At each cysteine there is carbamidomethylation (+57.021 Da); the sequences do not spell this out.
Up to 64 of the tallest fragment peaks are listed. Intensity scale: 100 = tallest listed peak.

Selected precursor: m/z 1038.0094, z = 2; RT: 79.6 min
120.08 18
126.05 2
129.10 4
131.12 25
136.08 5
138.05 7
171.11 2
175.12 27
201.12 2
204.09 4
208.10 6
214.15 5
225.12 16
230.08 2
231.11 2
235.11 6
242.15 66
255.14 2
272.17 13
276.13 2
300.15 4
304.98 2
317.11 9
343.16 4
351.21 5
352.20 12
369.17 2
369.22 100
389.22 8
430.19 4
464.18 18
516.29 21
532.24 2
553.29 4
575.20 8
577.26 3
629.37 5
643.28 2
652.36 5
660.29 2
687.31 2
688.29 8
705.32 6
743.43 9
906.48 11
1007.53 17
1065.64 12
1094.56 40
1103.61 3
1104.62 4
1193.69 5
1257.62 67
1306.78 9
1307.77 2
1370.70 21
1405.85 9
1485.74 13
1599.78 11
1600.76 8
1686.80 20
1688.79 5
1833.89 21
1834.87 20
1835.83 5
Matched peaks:
- y1+, 175.12
- y2+, 272.17
- y3+, 369.22
- y4+, 516.29
- y5+, 629.37
- y6+, 743.43
- y7+, 906.48
- y8+, 1007.53
- y9+, 1094.56
- y10+, 1257.62
- y11+, 1370.70
- y12+, 1485.74
- y13+, 1599.78
- y14+, 1686.80
- y15+, 1833.89
- b2+, 242.15
- b3+, 389.22
- b6+, 705.32
- y2-NH3+, 255.14
- y3-H2O+, 351.21
- y3-NH3+, 352.20
- b2-NH3+, 225.12
- b6-H2O+, 687.31
- b6-NH3+, 688.29
- b14-H2O+, 1688.79
- a2+, 214.15
- int. ND, 230.08
- int. FS, 235.11
- int. QF, 276.13
- int. SND, 317.11
- int. NDI, 343.16
- int. SNDI, 430.19
- int. FSND, 464.18
- F immonium, 120.08
- Y immonium, 136.08
Sequence: LQFSNDIYSTYNLFPPR
Chance of being right: 0.99
Formula: C97H139N23O28; Calculated monoisotopic mass: 2074.0160 Da; Precursor mass error: -5.7 ppm; Intensity explained: 78%; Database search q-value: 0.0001; Protein match: m7GpppX diphosphatase (Dcps, Q9DAR7); Organism: Mus musculus

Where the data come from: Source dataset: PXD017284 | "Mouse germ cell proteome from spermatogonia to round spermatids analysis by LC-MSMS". The sample under study is from Mus musculus. Proteins were subjected to digestion with trypsin. These are HCD spectra acquired on Q Exactive HF.